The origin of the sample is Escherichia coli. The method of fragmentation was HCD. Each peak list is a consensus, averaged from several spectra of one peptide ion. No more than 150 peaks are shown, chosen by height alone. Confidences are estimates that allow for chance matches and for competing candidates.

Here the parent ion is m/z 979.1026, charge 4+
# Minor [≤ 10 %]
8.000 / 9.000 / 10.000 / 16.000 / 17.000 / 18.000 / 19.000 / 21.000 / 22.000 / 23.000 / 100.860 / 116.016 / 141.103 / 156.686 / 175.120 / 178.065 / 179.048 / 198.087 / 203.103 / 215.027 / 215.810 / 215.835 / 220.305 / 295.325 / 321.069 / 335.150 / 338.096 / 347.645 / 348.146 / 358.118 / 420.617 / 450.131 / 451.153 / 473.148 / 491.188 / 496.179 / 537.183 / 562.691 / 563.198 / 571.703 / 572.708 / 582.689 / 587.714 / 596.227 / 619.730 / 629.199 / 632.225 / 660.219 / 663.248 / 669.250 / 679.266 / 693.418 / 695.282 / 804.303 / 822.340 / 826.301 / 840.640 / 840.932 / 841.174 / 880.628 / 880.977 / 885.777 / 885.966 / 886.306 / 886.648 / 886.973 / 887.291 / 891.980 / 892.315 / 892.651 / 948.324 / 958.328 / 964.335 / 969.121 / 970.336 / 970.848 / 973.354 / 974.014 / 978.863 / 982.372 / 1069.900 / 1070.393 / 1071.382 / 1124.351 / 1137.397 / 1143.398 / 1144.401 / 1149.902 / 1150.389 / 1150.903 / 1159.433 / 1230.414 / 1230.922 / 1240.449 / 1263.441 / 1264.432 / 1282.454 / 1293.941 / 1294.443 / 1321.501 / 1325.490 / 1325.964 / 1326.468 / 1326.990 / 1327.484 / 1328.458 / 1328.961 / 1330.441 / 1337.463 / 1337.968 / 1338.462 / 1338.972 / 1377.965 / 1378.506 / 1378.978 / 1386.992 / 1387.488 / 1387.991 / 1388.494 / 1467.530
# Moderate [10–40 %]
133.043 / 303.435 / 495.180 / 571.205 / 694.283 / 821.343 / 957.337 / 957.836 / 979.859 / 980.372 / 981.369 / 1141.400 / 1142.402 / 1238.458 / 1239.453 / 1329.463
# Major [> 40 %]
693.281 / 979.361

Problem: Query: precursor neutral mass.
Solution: Applying (m/z − 1.00728) × 4 yields 3912.381 Da.

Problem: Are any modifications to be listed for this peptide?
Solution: Yes. Modification list: carbamidomethylation on C3, carbamidomethylation on C4, carbamidomethylation on C8, carbamidomethylation on C9, carbamidomethylation on C13, carbamidomethylation on C14, carbamidomethylation on C18, carbamidomethylation on C19, carbamidomethylation on C23, carbamidomethylation on C24, carbamidomethylation on C28 and carbamidomethylation on C29.

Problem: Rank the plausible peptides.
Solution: TTC(cam)C(cam)HPSC(cam)C(cam)VSSC(cam)C(cam)RPQC(cam)C(cam)QSVC(cam)C(cam)QPTC(cam)C(cam)R
Assignment confidence: almost certain, 99%

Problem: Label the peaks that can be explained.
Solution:
mz,ion
175.12,y1
335.15,y2
495.18,y3
596.23,y4
693.28,y5
821.34,y6
981.37,y7
491.19,y7^2
1141.40,y8
571.21,y8^2
826.30,y18^3
1282.45,y19^2
1325.96,y20^2
203.10,b2
660.22,b5
582.69,b9^2
1263.44,b10
632.23,b10^2
957.34,b15^2
1069.90,b17^2
1149.90,b18^2
1293.94,b20^2
1337.46,b21^2
891.98,b21^3
1386.99,b22^2
804.30,y6-NH3
964.34,y7-NH3
562.69,y8-NH3^2
948.32,b15-H2O^2
1328.46,b21-H2O^2
1378.51,b22-NH3^2
321.07,int. C(cam)C(cam)
133.04,C(cam) immonium
496.18,y3 13C
563.20,y8-NH3^2 13C
571.70,y8^2 13C
694.28,y5 13C
695.28,y5 13C2
822.34,y6 13C
892.32,b21^3 13C
892.65,b21^3 13C2
957.84,b15^2 13C
958.33,b15^2 13C2
982.37,y7 13C
1070.39,b17^2 13C
1142.40,y8 13C
1143.40,y8 13C2
1144.40,y8 13C3
1150.39,b18^2 13C
1150.90,b18^2 13C2
1264.43,b10 13C
1294.44,b20^2 13C
1326.47,y20^2 13C
1326.99,y20^2 13C2
1327.48,y20^2 13C3
1328.96,b21-H2O^2 13C
1329.46,b21-H2O^2 13C2
1337.97,b21^2 13C
1338.46,b21^2 13C2
1338.97,b21^2 13C3
1387.49,b22^2 13C
1387.99,b22^2 13C2
1388.49,b22^2 13C3

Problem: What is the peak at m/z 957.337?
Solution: m/z 957.337 is due to b15^2, that is, the first 15 residues (TTCCHPSCCVSSCCR), charge 2+.